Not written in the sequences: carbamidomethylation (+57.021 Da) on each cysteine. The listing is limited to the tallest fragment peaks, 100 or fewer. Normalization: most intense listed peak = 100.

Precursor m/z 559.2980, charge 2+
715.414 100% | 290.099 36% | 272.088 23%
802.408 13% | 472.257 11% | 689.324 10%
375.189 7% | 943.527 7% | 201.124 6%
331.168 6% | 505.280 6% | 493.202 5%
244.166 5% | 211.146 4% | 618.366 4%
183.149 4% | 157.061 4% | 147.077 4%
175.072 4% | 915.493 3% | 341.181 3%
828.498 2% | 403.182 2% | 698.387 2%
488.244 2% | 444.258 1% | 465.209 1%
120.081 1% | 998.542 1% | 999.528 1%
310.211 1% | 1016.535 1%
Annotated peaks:
244.17,y2 +PK
505.28,y4 +FN
618.37,y5 +L
715.41,y6 +P
828.50,y7 +I
943.53,y8 +D
175.07,b2 +SS
290.10,b3 +D
403.18,b4 +I
341.18,y3-17
698.39,y6-17
157.06,b2-18
272.09,b3-18
147.08,a2
375.19,a4
183.15,internal IP-28
211.15,internal IP
472.26,internal PLFN
120.08,immonium F
Potential peptides: {"SSDIPLFNPK": 0.99}
Mods: none | Molecular formula: C51H80N12O16 | Theoretical neutral mass: 1116.5815 Da | Error: -0.1 ppm | Cleavages seen: 6 of 9 | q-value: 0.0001 | Source protein: Uncharacterized protein LOC113505205 (LOC113505205, A0A7E5WS51) | Location: 371-380 | Neutral mass: 1116.581 Da | Order not fixed by the main ion series: F7-N8, P9-K10

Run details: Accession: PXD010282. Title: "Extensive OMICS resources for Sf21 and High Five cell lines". Organisms in this study: Spodoptera frugiperda and Trichoplusia ni. Recorded for this sample: strain: High Five; material: cells; extract: tryptic peptides, high pH reversed-phase prefractionated; method: MaxQuant Andromeda peak list, HCD FTMS. The peptides come from proteins digested with trypsin. Where isotope peaks gave a fragment's charge, it was converted to its singly charged m/z.